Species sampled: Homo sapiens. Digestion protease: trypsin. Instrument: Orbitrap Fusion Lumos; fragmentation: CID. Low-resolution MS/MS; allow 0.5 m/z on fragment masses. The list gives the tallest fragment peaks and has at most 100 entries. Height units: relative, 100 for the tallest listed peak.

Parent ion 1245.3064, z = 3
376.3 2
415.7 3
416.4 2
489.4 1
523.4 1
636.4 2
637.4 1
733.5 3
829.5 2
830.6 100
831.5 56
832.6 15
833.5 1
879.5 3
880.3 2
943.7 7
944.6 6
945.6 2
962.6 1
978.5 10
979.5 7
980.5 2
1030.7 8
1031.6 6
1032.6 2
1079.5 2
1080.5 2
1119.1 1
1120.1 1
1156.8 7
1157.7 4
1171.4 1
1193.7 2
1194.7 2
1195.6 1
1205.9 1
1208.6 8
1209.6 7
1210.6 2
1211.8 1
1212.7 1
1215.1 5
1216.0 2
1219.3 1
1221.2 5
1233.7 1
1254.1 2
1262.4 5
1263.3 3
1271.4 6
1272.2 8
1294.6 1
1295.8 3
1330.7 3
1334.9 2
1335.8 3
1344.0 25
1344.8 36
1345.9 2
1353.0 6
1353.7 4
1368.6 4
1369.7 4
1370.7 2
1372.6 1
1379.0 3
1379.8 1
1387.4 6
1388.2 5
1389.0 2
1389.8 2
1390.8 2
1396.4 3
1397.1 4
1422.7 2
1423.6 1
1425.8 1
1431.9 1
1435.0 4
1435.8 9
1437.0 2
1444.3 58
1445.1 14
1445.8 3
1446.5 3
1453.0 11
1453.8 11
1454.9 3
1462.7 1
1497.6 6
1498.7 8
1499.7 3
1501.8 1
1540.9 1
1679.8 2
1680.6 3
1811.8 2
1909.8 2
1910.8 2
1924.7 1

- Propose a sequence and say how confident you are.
  - (tmt)-SDVNSFVTEC(cam)EPSELFQLQTYSLPPFLK(tmt), probability 0.99

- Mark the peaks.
  m/z 415.7: y5++
m/z 733.5: y4
m/z 830.6: y5
m/z 831.5: y5 isotope
m/z 879.5: b6
m/z 880.3: b6 isotope
m/z 943.7: y6
m/z 978.5: b7
m/z 979.5: b7 isotope
m/z 1030.7: y7
m/z 1031.6: y7 isotope
m/z 1079.5: b8
m/z 1208.6: b9
m/z 1209.6: b9 isotope
m/z 1344.0: b21-H2O++ or b21-NH3++
m/z 1368.6: b10
m/z 1369.7: y21-H2O++
m/z 1379.0: y21++
m/z 1396.4: b22++
m/z 1453.0: b23++
m/z 1497.6: b11

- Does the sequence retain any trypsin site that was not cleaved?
  No, none.

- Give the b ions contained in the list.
  b6, b7, b8, b9, b10, b11, b22 and b23.

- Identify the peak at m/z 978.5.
  m/z 978.5: b7, the first 7 residues (SDVNSFV), charge 1+.